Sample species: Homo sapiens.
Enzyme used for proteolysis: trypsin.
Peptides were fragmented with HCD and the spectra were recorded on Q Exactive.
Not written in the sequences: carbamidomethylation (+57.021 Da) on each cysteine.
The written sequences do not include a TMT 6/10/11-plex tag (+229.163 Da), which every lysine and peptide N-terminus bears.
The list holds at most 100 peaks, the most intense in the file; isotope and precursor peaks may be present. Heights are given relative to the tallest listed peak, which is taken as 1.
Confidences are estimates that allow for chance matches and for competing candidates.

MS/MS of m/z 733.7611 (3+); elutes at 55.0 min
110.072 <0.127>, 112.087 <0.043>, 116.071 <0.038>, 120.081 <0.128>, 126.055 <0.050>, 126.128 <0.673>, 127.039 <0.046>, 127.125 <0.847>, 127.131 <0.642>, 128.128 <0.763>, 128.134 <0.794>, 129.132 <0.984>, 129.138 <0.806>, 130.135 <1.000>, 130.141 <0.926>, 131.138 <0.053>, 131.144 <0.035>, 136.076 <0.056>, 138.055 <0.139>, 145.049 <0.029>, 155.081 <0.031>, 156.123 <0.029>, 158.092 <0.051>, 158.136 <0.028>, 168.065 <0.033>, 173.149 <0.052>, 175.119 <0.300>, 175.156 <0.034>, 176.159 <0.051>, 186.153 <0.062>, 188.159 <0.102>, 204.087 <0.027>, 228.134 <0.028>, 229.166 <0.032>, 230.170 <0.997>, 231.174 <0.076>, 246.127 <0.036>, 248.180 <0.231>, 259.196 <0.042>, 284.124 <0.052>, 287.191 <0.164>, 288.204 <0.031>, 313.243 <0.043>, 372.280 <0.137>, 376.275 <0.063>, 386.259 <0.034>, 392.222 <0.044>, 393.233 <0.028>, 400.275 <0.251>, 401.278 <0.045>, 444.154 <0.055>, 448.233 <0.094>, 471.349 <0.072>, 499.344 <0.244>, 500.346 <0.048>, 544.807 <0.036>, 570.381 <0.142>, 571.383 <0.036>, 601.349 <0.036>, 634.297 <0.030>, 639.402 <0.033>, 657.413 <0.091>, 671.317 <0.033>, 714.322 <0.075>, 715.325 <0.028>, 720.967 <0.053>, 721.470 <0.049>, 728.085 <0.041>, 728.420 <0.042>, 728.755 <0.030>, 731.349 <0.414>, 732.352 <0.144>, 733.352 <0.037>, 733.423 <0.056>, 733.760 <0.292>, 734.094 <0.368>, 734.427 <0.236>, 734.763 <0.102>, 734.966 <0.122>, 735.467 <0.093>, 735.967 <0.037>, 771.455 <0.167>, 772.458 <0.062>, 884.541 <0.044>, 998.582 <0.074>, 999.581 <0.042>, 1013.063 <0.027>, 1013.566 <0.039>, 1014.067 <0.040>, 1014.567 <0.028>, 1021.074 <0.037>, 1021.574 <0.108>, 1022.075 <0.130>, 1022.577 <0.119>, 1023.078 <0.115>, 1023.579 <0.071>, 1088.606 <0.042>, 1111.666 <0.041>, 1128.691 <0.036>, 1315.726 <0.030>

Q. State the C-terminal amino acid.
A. Arginine (R)

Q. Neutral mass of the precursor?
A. Taking the proton mass 1.00728 off the m/z and then multiplying by 3 gives 2198.261 Da.

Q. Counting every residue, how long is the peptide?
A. 16 amino acid residues.

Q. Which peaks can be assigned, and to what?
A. [(175.119, "y1"), (288.204, "y2"), (448.233, "y3"), (634.297, "y5"), (731.349, "y6"), (1088.606, "y7"), (544.807, "y7^2"), (601.349, "y8^2"), (1315.726, "y9"), (287.191, "b1"), (400.275, "b2"), (499.344, "b3"), (570.381, "b4"), (657.413, "b5"), (771.455, "b6"), (884.541, "b7"), (998.582, "b8"), (1111.666, "b9"), (158.092, "y1-NH3"), (714.322, "y6-NH3"), (639.402, "b5-H2O"), (259.196, "a1"), (372.280, "a2"), (471.349, "a3"), (728.085, "parent-NH3^3"), (733.760, "parent^3"), (155.081, "int PG"), (228.134, "int NL"), (284.124, "int PGE"), (444.154, "int PGEC"), (112.087, "imm. R-NH3"), (230.170, "cleaved tag"), (126.128, "tag reporter"), (127.125, "tag reporter"), (127.131, "tag reporter"), (128.128, "tag reporter"), (128.134, "tag reporter"), (129.132, "tag reporter"), (129.138, "tag reporter"), (130.135, "tag reporter"), (130.141, "tag reporter"), (131.138, "tag reporter"), (131.144, "tag reporter"), (231.174, "cleaved tag+i"), (401.278, "b2+i"), (500.346, "b3+i"), (571.383, "b4+i"), (715.325, "y6-NH3+i"), (728.420, "parent-NH3^3+i"), (728.755, "parent-NH3^3+2i"), (732.352, "y6+i"), (733.352, "y6+2i"), (734.094, "parent^3+i"), (734.427, "parent^3+2i"), (734.763, "parent^3+3i"), (772.458, "b6+i"), (999.581, "b8+i")]

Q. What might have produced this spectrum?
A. GLVASNLNLKPGECLR 99%

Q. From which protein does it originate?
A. Galectin-1 (LGALS1, P09382), residues 4 to 19.

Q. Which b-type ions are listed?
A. b1, b2, b3, b4, b5, b6, b7, b8 and b9.